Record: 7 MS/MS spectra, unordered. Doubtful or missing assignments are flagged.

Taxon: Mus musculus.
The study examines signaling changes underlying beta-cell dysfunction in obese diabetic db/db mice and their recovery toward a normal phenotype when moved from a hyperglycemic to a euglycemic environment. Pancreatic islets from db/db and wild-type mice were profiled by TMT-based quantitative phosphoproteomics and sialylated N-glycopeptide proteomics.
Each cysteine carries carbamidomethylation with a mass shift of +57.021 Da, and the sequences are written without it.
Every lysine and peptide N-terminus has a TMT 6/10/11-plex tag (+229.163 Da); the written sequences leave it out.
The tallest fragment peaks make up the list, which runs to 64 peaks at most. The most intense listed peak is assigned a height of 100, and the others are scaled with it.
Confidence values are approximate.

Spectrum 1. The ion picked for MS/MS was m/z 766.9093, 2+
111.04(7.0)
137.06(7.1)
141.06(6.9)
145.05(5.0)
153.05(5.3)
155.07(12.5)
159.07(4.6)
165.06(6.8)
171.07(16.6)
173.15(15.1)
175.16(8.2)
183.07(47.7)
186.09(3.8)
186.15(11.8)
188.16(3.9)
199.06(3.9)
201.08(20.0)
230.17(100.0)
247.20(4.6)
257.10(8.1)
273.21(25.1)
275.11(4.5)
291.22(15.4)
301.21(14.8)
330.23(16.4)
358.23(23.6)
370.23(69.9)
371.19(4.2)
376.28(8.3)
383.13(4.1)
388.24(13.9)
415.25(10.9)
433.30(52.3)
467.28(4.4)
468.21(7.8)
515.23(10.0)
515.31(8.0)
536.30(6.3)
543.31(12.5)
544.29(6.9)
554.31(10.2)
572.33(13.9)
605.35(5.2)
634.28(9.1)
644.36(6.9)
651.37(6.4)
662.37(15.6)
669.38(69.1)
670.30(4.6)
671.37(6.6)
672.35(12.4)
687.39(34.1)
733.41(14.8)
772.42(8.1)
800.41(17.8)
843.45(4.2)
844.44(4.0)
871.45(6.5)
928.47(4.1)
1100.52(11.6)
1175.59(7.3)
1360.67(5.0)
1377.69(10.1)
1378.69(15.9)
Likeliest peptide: QGQQ(+0.98)QAGGDGK
Reliability: more likely than not
Other candidates: QGQ(+0.98)QQAGGDGK [less likely]; QGQQQ(+0.98)AGGDGK [less likely]
Too few site-determining ions to place the modification firmly.
Protein's organism: Mus musculus
Fragment matches (first sequence):
111.04(7.0) <unassigned>
137.06(7.1) <unassigned>
141.06(6.9) <unassigned>
145.05(5.0) <unassigned>
153.05(5.3) <unassigned>
155.07(12.5) <unassigned>
159.07(4.6) <unassigned>
165.06(6.8) <unassigned>
171.07(16.6) <unassigned>
173.15(15.1) <unassigned>
175.16(8.2) <unassigned>
183.07(47.7) <unassigned>
186.09(3.8) <internal AGG>
186.15(11.8) <unassigned>
188.16(3.9) <unassigned>
199.06(3.9) <unassigned>
201.08(20.0) <unassigned>
230.17(100.0) <cleaved tag>
247.20(4.6) <unassigned>
257.10(8.1) <unassigned>
273.21(25.1) <unassigned>
275.11(4.5) <unassigned>
291.22(15.4) <unassigned>
301.21(14.8) <unassigned>
330.23(16.4) <a1>
358.23(23.6) <b1>
370.23(69.9) <unassigned>
371.19(4.2) <unassigned>
376.28(8.3) <y1>
383.13(4.1) <unassigned>
388.24(13.9) <unassigned>
415.25(10.9) <b2>
433.30(52.3) <y2>
467.28(4.4) <unassigned>
468.21(7.8) <unassigned>
515.23(10.0) <unassigned>
515.31(8.0) <a3>
536.30(6.3) <unassigned>
543.31(12.5) <b3>
544.29(6.9) <unassigned>
554.31(10.2) <unassigned>
572.33(13.9) <unassigned>
605.35(5.2) <y4>
634.28(9.1) <unassigned>
644.36(6.9) <y5-H2O>
651.37(6.4) <unassigned>
662.37(15.6) <y5>
669.38(69.1) <unassigned>
670.30(4.6) <unassigned>
671.37(6.6) <unassigned>
672.35(12.4) <b4>
687.39(34.1) <unassigned>
733.41(14.8) <y6>
772.42(8.1) <a5>
800.41(17.8) <b5>
843.45(4.2) <y7-H2O>
844.44(4.0) <y7-NH3>
871.45(6.5) <b6>
928.47(4.1) <b7>
1100.52(11.6) <b9>
1175.59(7.3) <y10>
1360.67(5.0) <unassigned>
1377.69(10.1) <unassigned>
1378.69(15.9) <unassigned>

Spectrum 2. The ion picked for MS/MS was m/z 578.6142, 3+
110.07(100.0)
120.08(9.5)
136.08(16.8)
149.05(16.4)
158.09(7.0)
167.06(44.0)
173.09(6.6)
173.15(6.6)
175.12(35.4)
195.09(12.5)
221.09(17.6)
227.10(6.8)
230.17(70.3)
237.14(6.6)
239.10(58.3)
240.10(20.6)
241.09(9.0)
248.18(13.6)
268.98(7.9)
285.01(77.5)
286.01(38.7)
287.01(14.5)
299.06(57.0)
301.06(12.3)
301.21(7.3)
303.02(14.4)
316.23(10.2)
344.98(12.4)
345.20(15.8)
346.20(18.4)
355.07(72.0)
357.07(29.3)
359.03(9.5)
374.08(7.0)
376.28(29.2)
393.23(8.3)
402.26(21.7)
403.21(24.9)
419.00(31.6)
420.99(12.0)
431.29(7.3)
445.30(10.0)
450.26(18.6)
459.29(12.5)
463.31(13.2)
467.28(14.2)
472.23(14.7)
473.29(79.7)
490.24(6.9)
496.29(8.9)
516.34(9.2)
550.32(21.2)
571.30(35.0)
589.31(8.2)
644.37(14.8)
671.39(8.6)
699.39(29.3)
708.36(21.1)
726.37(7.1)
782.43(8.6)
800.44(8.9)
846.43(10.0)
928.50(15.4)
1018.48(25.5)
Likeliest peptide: ATAPQ(+0.98)TQHVS(+79.97)PMR
Reliability: almost certain
Mods: deamidation on Q5 and phosphorylation on S10
Protein's organism: Mus musculus
Fragment matches:
110.07(100.0) <H immonium>
120.08(9.5) <unassigned>
136.08(16.8) <unassigned>
149.05(16.4) <unassigned>
158.09(7.0) <y1-NH3>
167.06(44.0) <unassigned>
173.09(6.6) <unassigned>
173.15(6.6) <unassigned>
175.12(35.4) <y1>
195.09(12.5) <unassigned>
221.09(17.6) <unassigned>
227.10(6.8) <unassigned>
230.17(70.3) <cleaved tag>
237.14(6.6) <unassigned>
239.10(58.3) <unassigned>
240.10(20.6) <unassigned>
241.09(9.0) <unassigned>
248.18(13.6) <unassigned>
268.98(7.9) <unassigned>
285.01(77.5) <unassigned>
286.01(38.7) <unassigned>
287.01(14.5) <unassigned>
299.06(57.0) <unassigned>
301.06(12.3) <unassigned>
301.21(7.3) <b1>
303.02(14.4) <unassigned>
316.23(10.2) <unassigned>
344.98(12.4) <unassigned>
345.20(15.8) <unassigned>
346.20(18.4) <unassigned>
355.07(72.0) <unassigned>
357.07(29.3) <unassigned>
359.03(9.5) <unassigned>
374.08(7.0) <unassigned>
376.28(29.2) <unassigned>
393.23(8.3) <unassigned>
402.26(21.7) <b2>
403.21(24.9) <y3>
419.00(31.6) <unassigned>
420.99(12.0) <unassigned>
431.29(7.3) <unassigned>
445.30(10.0) <a3>
450.26(18.6) <unassigned>
459.29(12.5) <unassigned>
463.31(13.2) <unassigned>
467.28(14.2) <unassigned>
472.23(14.7) <y4-H3PO4>
473.29(79.7) <b3>
490.24(6.9) <unassigned>
496.29(8.9) <unassigned>
516.34(9.2) <unassigned>
550.32(21.2) <unassigned>
571.30(35.0) <y5-H3PO4>
589.31(8.2) <unassigned>
644.37(14.8) <unassigned>
671.39(8.6) <a5>
699.39(29.3) <b5>
708.36(21.1) <y6-H3PO4>
726.37(7.1) <unassigned>
782.43(8.6) <b6-H2O>
800.44(8.9) <b6>
846.43(10.0) <unassigned>
928.50(15.4) <b7>
1018.48(25.5) <unassigned>

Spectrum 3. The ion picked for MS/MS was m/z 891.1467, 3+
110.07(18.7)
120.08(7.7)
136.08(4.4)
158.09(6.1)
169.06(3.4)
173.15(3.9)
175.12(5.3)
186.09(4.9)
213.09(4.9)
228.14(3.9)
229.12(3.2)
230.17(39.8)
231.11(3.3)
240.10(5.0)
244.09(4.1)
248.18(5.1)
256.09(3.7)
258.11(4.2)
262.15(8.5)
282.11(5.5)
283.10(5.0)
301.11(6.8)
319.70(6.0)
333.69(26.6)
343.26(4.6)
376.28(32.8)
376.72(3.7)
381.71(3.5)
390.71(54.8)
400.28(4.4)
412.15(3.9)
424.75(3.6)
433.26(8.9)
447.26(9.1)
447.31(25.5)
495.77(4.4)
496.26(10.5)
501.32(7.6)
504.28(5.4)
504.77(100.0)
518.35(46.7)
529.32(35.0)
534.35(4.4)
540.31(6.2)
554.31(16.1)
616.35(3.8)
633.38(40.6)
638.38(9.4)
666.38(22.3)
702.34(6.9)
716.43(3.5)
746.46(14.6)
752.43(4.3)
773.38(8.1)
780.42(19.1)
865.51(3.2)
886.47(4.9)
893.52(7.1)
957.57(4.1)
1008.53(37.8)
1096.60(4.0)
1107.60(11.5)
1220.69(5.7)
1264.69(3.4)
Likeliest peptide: LGEHNIDVLEGNEQFIN(+0.98)AAK via the M+1 peak
Reliability: highly likely
Mods: deamidation on N17
Fragment matches:
110.07(18.7) <H immonium>
120.08(7.7) <F immonium>
136.08(4.4) <unassigned>
158.09(6.1) <unassigned>
169.06(3.4) <unassigned>
173.15(3.9) <unassigned>
175.12(5.3) <unassigned>
186.09(4.9) <unassigned>
213.09(4.9) <unassigned>
228.14(3.9) <internal NI>
229.12(3.2) <internal ID>
230.17(39.8) <cleaved tag>
231.11(3.3) <unassigned>
240.10(5.0) <internal EQ-H2O>
244.09(4.1) <internal NE>
248.18(5.1) <unassigned>
256.09(3.7) <unassigned>
258.11(4.2) <internal EQ>
262.15(8.5) <unassigned>
282.11(5.5) <unassigned>
283.10(5.0) <internal EGN-H2O>
301.11(6.8) <internal EGN>
319.70(6.0) <unassigned>
333.69(26.6) <b4++>
343.26(4.6) <b1>
376.28(32.8) <y1>
376.72(3.7) <unassigned>
381.71(3.5) <b5-H2O++>
390.71(54.8) <b5++>
400.28(4.4) <b2>
412.15(3.9) <unassigned>
424.75(3.6) <unassigned>
433.26(8.9) <unassigned>
447.26(9.1) <b6++>
447.31(25.5) <y2>
495.77(4.4) <b7-H2O++>
496.26(10.5) <b7-NH3++>
501.32(7.6) <a3>
504.28(5.4) <unassigned>
504.77(100.0) <b7++>
518.35(46.7) <y3>
529.32(35.0) <b3>
534.35(4.4) <unassigned>
540.31(6.2) <unassigned>
554.31(16.1) <b8++>
616.35(3.8) <y4-NH3>
633.38(40.6) <y4>
638.38(9.4) <a4>
666.38(22.3) <b4>
702.34(6.9) <unassigned>
716.43(3.5) <unassigned>
746.46(14.6) <y5>
752.43(4.3) <a5>
773.38(8.1) <unassigned>
780.42(19.1) <b5>
865.51(3.2) <unassigned>
886.47(4.9) <unassigned>
893.52(7.1) <unassigned>
957.57(4.1) <unassigned>
1008.53(37.8) <b7>
1096.60(4.0) <unassigned>
1107.60(11.5) <b8>
1220.69(5.7) <b9>
1264.69(3.4) <unassigned>

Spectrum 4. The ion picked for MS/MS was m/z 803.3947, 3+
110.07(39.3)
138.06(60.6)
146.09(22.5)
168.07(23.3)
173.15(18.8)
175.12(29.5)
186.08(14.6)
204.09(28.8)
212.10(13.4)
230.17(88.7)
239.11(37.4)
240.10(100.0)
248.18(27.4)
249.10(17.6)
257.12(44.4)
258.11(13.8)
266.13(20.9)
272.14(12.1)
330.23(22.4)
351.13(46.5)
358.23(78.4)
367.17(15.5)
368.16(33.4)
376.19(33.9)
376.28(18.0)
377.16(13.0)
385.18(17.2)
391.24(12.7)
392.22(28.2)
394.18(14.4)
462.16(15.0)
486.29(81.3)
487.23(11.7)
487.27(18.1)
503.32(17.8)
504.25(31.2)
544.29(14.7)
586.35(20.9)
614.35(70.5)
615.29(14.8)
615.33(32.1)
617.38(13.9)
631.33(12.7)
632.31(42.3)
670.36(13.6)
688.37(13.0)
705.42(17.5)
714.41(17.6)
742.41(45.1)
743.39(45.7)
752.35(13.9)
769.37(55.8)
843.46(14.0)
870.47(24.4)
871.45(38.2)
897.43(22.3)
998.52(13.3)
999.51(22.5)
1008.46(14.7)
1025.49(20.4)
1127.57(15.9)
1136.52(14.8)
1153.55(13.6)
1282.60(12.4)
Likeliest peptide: QQQQ(+0.98)QQQQQQQHQQSNR
Reliability: less likely
Other candidates: QQQQQ(+0.98)QQQQQQHQQSNR [less likely]; QQQQQQ(+0.98)QQQQQHQQSNR [less likely]; QQQQQQQQ(+0.98)QQQHQQSNR [less likely]
Too few site-determining ions to place the modification firmly.
Fragment matches (first sequence):
110.07(39.3) <H immonium>
138.06(60.6) <unassigned>
146.09(22.5) <unassigned>
168.07(23.3) <unassigned>
173.15(18.8) <unassigned>
175.12(29.5) <y1>
186.08(14.6) <unassigned>
204.09(28.8) <unassigned>
212.10(13.4) <unassigned>
230.17(88.7) <cleaved tag>
239.11(37.4) <unassigned>
240.10(100.0) <unassigned>
248.18(27.4) <unassigned>
249.10(17.6) <unassigned>
257.12(44.4) <internal QQ>
258.11(13.8) <internal QQ(+0.98)>
266.13(20.9) <internal QH>
272.14(12.1) <y2-NH3>
330.23(22.4) <a1>
351.13(46.5) <unassigned>
358.23(78.4) <b1>
367.17(15.5) <unassigned>
368.16(33.4) <unassigned>
376.19(33.9) <y3>
376.28(18.0) <unassigned>
377.16(13.0) <unassigned>
385.18(17.2) <internal QQQ>
391.24(12.7) <unassigned>
392.22(28.2) <unassigned>
394.18(14.4) <internal QQH>
462.16(15.0) <unassigned>
486.29(81.3) <b2>
487.23(11.7) <y4-NH3>
487.27(18.1) <unassigned>
503.32(17.8) <unassigned>
504.25(31.2) <y4>
544.29(14.7) <unassigned>
586.35(20.9) <a3>
614.35(70.5) <b3>
615.29(14.8) <y5-NH3>
615.33(32.1) <unassigned>
617.38(13.9) <unassigned>
631.33(12.7) <unassigned>
632.31(42.3) <y5>
670.36(13.6) <unassigned>
688.37(13.0) <unassigned>
705.42(17.5) <unassigned>
714.41(17.6) <unassigned>
742.41(45.1) <unassigned>
743.39(45.7) <b4>
752.35(13.9) <y6-NH3>
769.37(55.8) <y6>
843.46(14.0) <a5>
870.47(24.4) <unassigned>
871.45(38.2) <b5>
897.43(22.3) <y7>
998.52(13.3) <unassigned>
999.51(22.5) <b6>
1008.46(14.7) <y8-NH3>
1025.49(20.4) <y8>
1127.57(15.9) <b7>
1136.52(14.8) <y9-NH3>
1153.55(13.6) <y9>
1282.60(12.4) <unassigned>

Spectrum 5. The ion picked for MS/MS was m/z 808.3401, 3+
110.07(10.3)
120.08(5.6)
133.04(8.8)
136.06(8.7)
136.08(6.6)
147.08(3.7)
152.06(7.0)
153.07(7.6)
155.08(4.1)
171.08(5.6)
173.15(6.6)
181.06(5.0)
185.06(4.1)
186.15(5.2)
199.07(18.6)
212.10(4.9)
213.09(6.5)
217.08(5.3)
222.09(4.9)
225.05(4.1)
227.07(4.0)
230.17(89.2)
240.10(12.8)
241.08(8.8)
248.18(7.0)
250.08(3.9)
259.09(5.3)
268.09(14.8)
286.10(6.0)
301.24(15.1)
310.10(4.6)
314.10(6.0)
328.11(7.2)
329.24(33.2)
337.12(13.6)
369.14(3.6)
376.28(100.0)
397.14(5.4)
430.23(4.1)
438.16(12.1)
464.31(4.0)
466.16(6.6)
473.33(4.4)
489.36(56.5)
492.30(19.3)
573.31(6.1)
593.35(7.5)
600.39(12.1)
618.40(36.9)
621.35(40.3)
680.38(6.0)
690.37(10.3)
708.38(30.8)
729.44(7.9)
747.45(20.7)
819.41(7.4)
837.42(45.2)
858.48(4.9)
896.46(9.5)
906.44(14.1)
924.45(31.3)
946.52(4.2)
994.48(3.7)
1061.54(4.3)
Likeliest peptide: VYESESCT(+79.97)DS(+79.97)EEELK
Reliability: highly likely
Mods: phosphorylation on T8 and phosphorylation on S10
Protein's organism: Mus musculus
Fragment matches:
110.07(10.3) <unassigned>
120.08(5.6) <unassigned>
133.04(8.8) <C(cam) immonium>
136.06(8.7) <unassigned>
136.08(6.6) <Y immonium>
147.08(3.7) <unassigned>
152.06(7.0) <unassigned>
153.07(7.6) <unassigned>
155.08(4.1) <unassigned>
171.08(5.6) <unassigned>
173.15(6.6) <unassigned>
181.06(5.0) <unassigned>
185.06(4.1) <unassigned>
186.15(5.2) <unassigned>
199.07(18.6) <internal ES-H2O>
212.10(4.9) <unassigned>
213.09(6.5) <unassigned>
217.08(5.3) <internal ES>
222.09(4.9) <unassigned>
225.05(4.1) <unassigned>
227.07(4.0) <unassigned>
230.17(89.2) <cleaved tag>
240.10(12.8) <unassigned>
241.08(8.8) <internal EE-H2O>
248.18(7.0) <unassigned>
250.08(3.9) <unassigned>
259.09(5.3) <internal EE>
268.09(14.8) <unassigned>
286.10(6.0) <unassigned>
301.24(15.1) <a1>
310.10(4.6) <unassigned>
314.10(6.0) <unassigned>
328.11(7.2) <unassigned>
329.24(33.2) <b1>
337.12(13.6) <unassigned>
369.14(3.6) <unassigned>
376.28(100.0) <y1>
397.14(5.4) <unassigned>
430.23(4.1) <unassigned>
438.16(12.1) <unassigned>
464.31(4.0) <a2>
466.16(6.6) <unassigned>
473.33(4.4) <unassigned>
489.36(56.5) <y2>
492.30(19.3) <b2>
573.31(6.1) <unassigned>
593.35(7.5) <a3>
600.39(12.1) <y3-H2O>
618.40(36.9) <y3>
621.35(40.3) <b3>
680.38(6.0) <a4>
690.37(10.3) <b4-H2O>
708.38(30.8) <b4>
729.44(7.9) <y4-H2O>
747.45(20.7) <y4>
819.41(7.4) <b5-H2O>
837.42(45.2) <b5>
858.48(4.9) <y5-H2O>
896.46(9.5) <a6>
906.44(14.1) <b6-H2O>
924.45(31.3) <b6>
946.52(4.2) <unassigned>
994.48(3.7) <unassigned>
1061.54(4.3) <unassigned>

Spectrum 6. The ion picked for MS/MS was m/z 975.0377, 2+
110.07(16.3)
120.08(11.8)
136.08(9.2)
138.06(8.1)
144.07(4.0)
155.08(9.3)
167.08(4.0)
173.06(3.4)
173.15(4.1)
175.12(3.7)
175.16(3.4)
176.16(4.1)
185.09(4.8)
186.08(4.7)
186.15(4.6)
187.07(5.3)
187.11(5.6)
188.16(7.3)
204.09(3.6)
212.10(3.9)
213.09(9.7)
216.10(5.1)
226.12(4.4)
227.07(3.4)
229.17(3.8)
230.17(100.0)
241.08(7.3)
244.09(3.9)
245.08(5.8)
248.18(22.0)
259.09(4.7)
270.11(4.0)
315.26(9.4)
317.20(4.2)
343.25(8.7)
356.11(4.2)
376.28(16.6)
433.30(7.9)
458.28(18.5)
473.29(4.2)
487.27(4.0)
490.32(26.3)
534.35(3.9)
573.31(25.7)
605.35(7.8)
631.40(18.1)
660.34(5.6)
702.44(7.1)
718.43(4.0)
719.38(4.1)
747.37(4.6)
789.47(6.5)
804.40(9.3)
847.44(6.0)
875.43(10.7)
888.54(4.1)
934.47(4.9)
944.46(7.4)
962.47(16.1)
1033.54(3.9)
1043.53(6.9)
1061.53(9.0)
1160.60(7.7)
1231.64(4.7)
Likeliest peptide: LDN(+0.98)SSGASVVAIDNK
Reliability: almost certain
Mods: deamidation on N3
Fragment matches:
110.07(16.3) <unassigned>
120.08(11.8) <unassigned>
136.08(9.2) <unassigned>
138.06(8.1) <unassigned>
144.07(4.0) <unassigned>
155.08(9.3) <unassigned>
167.08(4.0) <unassigned>
173.06(3.4) <unassigned>
173.15(4.1) <unassigned>
175.12(3.7) <unassigned>
175.16(3.4) <unassigned>
176.16(4.1) <unassigned>
185.09(4.8) <unassigned>
186.08(4.7) <unassigned>
186.15(4.6) <unassigned>
187.07(5.3) <unassigned>
187.11(5.6) <unassigned>
188.16(7.3) <unassigned>
204.09(3.6) <unassigned>
212.10(3.9) <unassigned>
213.09(9.7) <unassigned>
216.10(5.1) <internal SGA>
226.12(4.4) <unassigned>
227.07(3.4) <unassigned>
229.17(3.8) <unassigned>
230.17(100.0) <cleaved tag>
241.08(7.3) <unassigned>
244.09(3.9) <unassigned>
245.08(5.8) <unassigned>
248.18(22.0) <unassigned>
259.09(4.7) <unassigned>
270.11(4.0) <unassigned>
315.26(9.4) <a1>
317.20(4.2) <unassigned>
343.25(8.7) <b1>
356.11(4.2) <unassigned>
376.28(16.6) <y1>
433.30(7.9) <unassigned>
458.28(18.5) <b2>
473.29(4.2) <y2-NH3>
487.27(4.0) <unassigned>
490.32(26.3) <y2>
534.35(3.9) <unassigned>
573.31(25.7) <b3>
605.35(7.8) <y3>
631.40(18.1) <unassigned>
660.34(5.6) <b4>
702.44(7.1) <unassigned>
718.43(4.0) <y4>
719.38(4.1) <a5>
747.37(4.6) <b5>
789.47(6.5) <y5>
804.40(9.3) <b6>
847.44(6.0) <a7>
875.43(10.7) <b7>
888.54(4.1) <y6>
934.47(4.9) <a8>
944.46(7.4) <b8-H2O>
962.47(16.1) <b8>
1033.54(3.9) <a9>
1043.53(6.9) <b9-H2O>
1061.53(9.0) <b9>
1160.60(7.7) <b10>
1231.64(4.7) <b11>

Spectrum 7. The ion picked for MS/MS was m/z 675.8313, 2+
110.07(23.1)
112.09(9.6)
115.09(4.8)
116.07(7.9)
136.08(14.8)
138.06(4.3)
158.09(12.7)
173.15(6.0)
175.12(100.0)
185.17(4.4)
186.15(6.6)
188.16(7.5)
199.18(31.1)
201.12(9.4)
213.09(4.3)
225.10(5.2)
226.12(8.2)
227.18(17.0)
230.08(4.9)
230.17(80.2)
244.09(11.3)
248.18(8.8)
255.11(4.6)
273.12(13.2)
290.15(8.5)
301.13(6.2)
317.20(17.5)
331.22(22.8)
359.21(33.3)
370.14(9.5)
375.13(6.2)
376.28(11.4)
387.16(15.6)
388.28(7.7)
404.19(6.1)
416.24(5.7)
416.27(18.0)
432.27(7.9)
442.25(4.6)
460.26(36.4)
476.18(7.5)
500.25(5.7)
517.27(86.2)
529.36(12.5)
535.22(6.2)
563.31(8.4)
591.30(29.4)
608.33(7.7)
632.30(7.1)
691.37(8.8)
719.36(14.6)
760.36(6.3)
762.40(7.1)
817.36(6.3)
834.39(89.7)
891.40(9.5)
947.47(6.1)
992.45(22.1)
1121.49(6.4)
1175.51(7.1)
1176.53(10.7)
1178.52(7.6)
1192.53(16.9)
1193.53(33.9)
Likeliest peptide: ETMQDLNDR
Reliability: more likely than not
Other candidates: ETMQN(+0.98)LNDR [less likely]
More than one peptide fits the precursor and some of the fragments.
Fragment matches (first sequence):
110.07(23.1) <unassigned>
112.09(9.6) <R-NH3 immonium>
115.09(4.8) <unassigned>
116.07(7.9) <unassigned>
136.08(14.8) <unassigned>
138.06(4.3) <unassigned>
158.09(12.7) <y1-NH3>
173.15(6.0) <unassigned>
175.12(100.0) <y1>
185.17(4.4) <unassigned>
186.15(6.6) <unassigned>
188.16(7.5) <unassigned>
199.18(31.1) <unassigned>
201.12(9.4) <unassigned>
213.09(4.3) <unassigned>
225.10(5.2) <unassigned>
226.12(8.2) <unassigned>
227.18(17.0) <unassigned>
230.08(4.9) <internal ND>
230.17(80.2) <cleaved tag>
244.09(11.3) <internal QD>
248.18(8.8) <unassigned>
255.11(4.6) <unassigned>
273.12(13.2) <y2-NH3>
290.15(8.5) <y2>
301.13(6.2) <unassigned>
317.20(17.5) <unassigned>
331.22(22.8) <a1>
359.21(33.3) <b1>
370.14(9.5) <unassigned>
375.13(6.2) <internal MQD>
376.28(11.4) <unassigned>
387.16(15.6) <y3-NH3>
388.28(7.7) <unassigned>
404.19(6.1) <y3>
416.24(5.7) <unassigned>
416.27(18.0) <unassigned>
432.27(7.9) <a2>
442.25(4.6) <b2-H2O>
460.26(36.4) <b2>
476.18(7.5) <internal TMQD>
500.25(5.7) <y4-NH3>
517.27(86.2) <y4>
529.36(12.5) <unassigned>
535.22(6.2) <unassigned>
563.31(8.4) <a3>
591.30(29.4) <b3>
608.33(7.7) <unassigned>
632.30(7.1) <y5>
691.37(8.8) <a4>
719.36(14.6) <b4>
760.36(6.3) <y6>
762.40(7.1) <unassigned>
817.36(6.3) <b5-NH3>
834.39(89.7) <b5>
891.40(9.5) <y7>
947.47(6.1) <b6>
992.45(22.1) <y8>
1121.49(6.4) <unassigned>
1175.51(7.1) <unassigned>
1176.53(10.7) <b8>
1178.52(7.6) <unassigned>
1192.53(16.9) <unassigned>
1193.53(33.9) <unassigned>